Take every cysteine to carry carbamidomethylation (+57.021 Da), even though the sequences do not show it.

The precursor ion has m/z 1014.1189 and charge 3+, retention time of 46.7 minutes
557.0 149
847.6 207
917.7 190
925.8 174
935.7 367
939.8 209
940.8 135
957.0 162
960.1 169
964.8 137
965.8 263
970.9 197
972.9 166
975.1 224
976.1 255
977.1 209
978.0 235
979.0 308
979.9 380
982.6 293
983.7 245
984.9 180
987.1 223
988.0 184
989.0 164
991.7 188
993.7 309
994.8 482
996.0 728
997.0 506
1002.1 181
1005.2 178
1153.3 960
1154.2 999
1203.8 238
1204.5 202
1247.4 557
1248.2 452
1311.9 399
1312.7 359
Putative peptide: unknown
Observed mass: 3039.335 Da

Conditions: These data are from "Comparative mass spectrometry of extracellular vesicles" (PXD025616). Organisms in this study: Homo sapiens and Mus musculus. The study profiles proteins on extracellular vesicles from highly and poorly metastatic breast cancer cell lines, human and mouse, to find metastasis-related EV cargo such as integrins. It also pulls down integrin alpha-v (ITGAV) and associated proteins from human breast cancer cell lysates to find proteins that may shuttle integrins into EVs. The protein sample was treated with trypsin for digestion. Fragmentation was carried out by CID, with Orbitrap Fusion Lumos as the instrument. Fragment m/z values are accurate only to about 0.5.